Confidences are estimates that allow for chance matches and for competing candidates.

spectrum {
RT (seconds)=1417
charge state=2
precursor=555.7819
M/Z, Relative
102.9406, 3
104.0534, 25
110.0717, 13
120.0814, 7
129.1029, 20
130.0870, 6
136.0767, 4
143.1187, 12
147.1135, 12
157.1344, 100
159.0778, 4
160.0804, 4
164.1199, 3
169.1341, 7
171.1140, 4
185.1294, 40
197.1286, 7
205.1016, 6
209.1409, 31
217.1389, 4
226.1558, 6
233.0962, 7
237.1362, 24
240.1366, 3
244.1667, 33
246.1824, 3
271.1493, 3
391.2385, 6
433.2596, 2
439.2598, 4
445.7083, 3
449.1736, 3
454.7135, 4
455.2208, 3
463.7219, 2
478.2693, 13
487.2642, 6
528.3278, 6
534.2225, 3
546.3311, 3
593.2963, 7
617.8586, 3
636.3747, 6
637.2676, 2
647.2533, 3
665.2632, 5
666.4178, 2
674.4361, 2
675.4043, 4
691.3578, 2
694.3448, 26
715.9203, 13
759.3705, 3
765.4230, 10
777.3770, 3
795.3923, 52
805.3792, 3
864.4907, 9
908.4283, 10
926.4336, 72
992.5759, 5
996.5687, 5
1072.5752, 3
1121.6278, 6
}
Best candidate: AIMTTDSFPK
Estimated confidence: secure
Modified residues: none | Elemental formula: C49H79N11O16S | Calculated mass: 1109.5427 Da | Share of listed intensity explained: 65% | Bond coverage: 8 of 9 | Protein match: Arginine biosynthesis bifunctional protein ArgJ (argJ, A0A4P6HY75) | Residues whose order the peaks leave open: A1-I2
Assignments: 104.0534 [immonium M], 120.0814 [immonium F], 129.1029 [y1-H2O], 130.0870 [y1-NH3], 147.1135 [y1], 157.1344 [a2], 185.1294 [b2], 205.1016 [internal MT-CO], 226.1558 [y2-H2O], 233.0962 [internal MT], 244.1667 [y2], 391.2385 [y3], 449.1736 [internal MTTD], 454.7135 [y8-H2O²⁺], 463.7219 [y8²⁺], 478.2693 [y4], 593.2963 [y5], 694.3448 [y6], 777.3770 [y7-H2O], 795.3923 [y7], 908.4283 [y8-H2O], 926.4336 [y8]
Likely interfering peptide: HVPVIEKVEGGYLVK, 3+, precursor 556.33. Ions: 237.1362 [b2], 246.1824 [y2], 433.2596 [b4], 636.3747 [y6], 765.4230 [y7], 864.4907 [y8], 1121.6278 [y10]

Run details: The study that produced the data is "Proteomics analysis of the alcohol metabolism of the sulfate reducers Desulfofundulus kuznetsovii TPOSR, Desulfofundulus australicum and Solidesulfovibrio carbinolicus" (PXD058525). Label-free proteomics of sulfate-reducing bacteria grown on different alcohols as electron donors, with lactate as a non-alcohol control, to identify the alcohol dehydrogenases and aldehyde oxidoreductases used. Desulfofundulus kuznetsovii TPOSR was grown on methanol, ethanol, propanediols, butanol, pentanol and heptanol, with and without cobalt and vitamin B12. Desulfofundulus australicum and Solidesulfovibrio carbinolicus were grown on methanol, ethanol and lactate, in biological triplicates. Sample details: material: cells; genotype: wild type; treatment: electron donor: methanol; dose: 20 mM; medium: sulfate basal medium with cobalt and vitamin B12; time: mid-exponential phase. The protein sample was treated with trypsin for digestion. How were the spectra acquired? On Orbitrap Exploris 480, using HCD.